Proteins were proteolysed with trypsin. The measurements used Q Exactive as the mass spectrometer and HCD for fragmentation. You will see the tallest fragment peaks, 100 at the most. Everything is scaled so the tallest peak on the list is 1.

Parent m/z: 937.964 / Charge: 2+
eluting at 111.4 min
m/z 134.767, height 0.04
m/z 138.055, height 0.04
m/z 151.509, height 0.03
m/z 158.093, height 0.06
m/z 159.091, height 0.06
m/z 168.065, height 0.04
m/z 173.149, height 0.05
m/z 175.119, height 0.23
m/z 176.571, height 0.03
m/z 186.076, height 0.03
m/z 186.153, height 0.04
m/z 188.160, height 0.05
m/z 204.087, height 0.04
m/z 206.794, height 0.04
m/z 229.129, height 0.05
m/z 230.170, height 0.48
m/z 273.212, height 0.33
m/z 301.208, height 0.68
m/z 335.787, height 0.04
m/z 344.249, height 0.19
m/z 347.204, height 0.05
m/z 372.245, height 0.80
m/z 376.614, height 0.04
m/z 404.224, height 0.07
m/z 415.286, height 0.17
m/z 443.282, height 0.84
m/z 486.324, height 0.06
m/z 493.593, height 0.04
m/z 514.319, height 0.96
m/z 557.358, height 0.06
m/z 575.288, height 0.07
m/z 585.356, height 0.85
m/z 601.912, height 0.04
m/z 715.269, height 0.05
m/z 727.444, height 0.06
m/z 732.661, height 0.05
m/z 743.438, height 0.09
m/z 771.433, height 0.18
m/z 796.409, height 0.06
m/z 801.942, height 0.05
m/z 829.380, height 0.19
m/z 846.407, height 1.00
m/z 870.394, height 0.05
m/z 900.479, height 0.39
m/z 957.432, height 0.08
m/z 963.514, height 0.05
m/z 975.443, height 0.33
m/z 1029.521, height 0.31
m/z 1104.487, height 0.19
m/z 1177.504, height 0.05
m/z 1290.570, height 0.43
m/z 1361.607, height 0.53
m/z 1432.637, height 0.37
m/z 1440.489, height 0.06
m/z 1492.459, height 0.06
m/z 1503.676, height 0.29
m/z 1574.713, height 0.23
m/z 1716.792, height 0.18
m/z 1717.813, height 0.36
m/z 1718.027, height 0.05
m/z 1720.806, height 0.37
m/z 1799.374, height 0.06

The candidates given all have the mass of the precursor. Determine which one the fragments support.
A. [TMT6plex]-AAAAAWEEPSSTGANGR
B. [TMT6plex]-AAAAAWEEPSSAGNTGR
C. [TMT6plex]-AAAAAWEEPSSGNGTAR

Choice C, [TMT6plex]-AAAAAWEEPSSGNGTAR. Series b and y, matched ions: 18 for A, 18 for B and 20 for C.

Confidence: very strong, 99%
Peak annotations:
- y1-NH3, 158.093
- immonium W, 159.091
- y1, 175.119
- y2-NH3, 229.129
- intact tag, 230.170
- a1, 273.212
- b1, 301.208
- a2, 344.249
- y3, 347.204
- b2, 372.245
- y4, 404.224
- a3, 415.286
- b3, 443.282
- a4, 486.324
- b4, 514.319
- a5, 557.358
- y6, 575.288
- b5, 585.356
- a6, 743.438
- b6, 771.433
- y9-NH3, 829.380
- y9, 846.407
- b7, 900.479
- y10-H2O, 957.432
- y10, 975.443
- b8, 1029.521
- y11, 1104.487
- y12, 1290.570
- y13, 1361.607
- y14, 1432.637
- y15, 1503.676
- y16, 1574.713